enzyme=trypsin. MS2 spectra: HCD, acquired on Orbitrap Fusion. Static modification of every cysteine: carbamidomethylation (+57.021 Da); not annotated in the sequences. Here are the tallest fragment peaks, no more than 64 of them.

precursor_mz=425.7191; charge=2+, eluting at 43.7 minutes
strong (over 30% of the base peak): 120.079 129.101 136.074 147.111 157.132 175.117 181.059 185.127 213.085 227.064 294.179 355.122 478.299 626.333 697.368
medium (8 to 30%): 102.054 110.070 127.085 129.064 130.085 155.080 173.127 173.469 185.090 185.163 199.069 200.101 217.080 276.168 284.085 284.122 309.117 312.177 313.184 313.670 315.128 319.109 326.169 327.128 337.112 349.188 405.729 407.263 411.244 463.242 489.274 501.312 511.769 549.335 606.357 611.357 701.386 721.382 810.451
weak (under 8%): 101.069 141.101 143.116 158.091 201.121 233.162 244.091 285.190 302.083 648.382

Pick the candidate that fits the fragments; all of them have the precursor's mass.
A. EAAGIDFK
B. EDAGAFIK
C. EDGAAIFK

(C)
Matched b and y ion counts: 3 for A, 5 for B and 7 for C.

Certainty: almost certain, 99%
Peak annotations: 147.111 = y1 | 294.179 = y2 | 407.263 = y3 | 478.299 = y4 | 549.335 = y5 | 606.357 = y6 | 721.382 = y7 | 129.101 = y1-H2O | 130.085 = y1-NH3 | 276.168 = y2-H2O | 227.064 = b2-H2O | 284.085 = b3-H2O | 355.122 = b4-H2O | 102.054 = a1 | 217.080 = a2 | 200.101 = int(GAA) | 244.091 = int(DGA) | 313.184 = int(GAAI) | 315.128 = int(DGAA) | 120.079 = Imm-F
Likely co-fragmented peptide: ALAPDLAHSNIR, charge 3, m/z 426.57; its peaks: 175.117 = y1 | 185.127 = b2 | 489.274 = y4 | 626.333 = y5 | 697.368 = y6 | 810.451 = y7